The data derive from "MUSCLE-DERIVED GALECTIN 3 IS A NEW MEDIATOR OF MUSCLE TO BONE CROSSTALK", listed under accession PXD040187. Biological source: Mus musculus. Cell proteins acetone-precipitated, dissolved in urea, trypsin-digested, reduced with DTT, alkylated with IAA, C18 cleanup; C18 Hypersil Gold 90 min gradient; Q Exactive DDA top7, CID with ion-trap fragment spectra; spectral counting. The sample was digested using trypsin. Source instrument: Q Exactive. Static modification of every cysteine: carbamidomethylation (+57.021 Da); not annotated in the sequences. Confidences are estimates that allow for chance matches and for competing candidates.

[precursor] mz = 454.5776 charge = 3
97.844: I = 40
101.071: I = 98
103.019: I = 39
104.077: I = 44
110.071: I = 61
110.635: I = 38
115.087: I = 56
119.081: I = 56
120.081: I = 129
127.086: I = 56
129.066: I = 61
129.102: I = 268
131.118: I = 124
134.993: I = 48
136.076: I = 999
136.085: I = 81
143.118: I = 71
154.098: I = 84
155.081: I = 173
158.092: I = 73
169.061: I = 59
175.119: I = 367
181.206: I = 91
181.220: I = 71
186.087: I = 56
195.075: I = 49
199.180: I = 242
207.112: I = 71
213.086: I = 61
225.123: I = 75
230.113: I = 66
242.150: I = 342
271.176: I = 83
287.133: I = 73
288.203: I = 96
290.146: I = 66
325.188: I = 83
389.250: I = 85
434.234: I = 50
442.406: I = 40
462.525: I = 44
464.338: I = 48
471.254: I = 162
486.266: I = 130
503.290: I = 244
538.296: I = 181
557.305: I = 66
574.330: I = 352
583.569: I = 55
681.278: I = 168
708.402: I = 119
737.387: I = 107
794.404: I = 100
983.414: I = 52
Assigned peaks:
ion	m/z
immonium Y	136.076
y1	175.119
y5	574.330
b2	242.150
y4	503.290
internal PG	155.081
b4	471.254
y4-NH3	486.266
y6	737.387
y7	794.404
immonium Q	101.071
y2	288.203
y3	389.250
y2-NH3	271.176
b3-H2O	325.188
b2-NH3	225.123
y1-NH3	158.092
internal ANT	287.133
y5-NH3	557.305
internal QT	230.113
internal AN	186.087
internal PG-CO	127.086
Putative IDs:
- IQTQPGYANTLR: 99%
Modifications: none; Chemical formula: C59H96N18O19; Precursor error: +0.8 ppm; Bonds covered: 9 of 11; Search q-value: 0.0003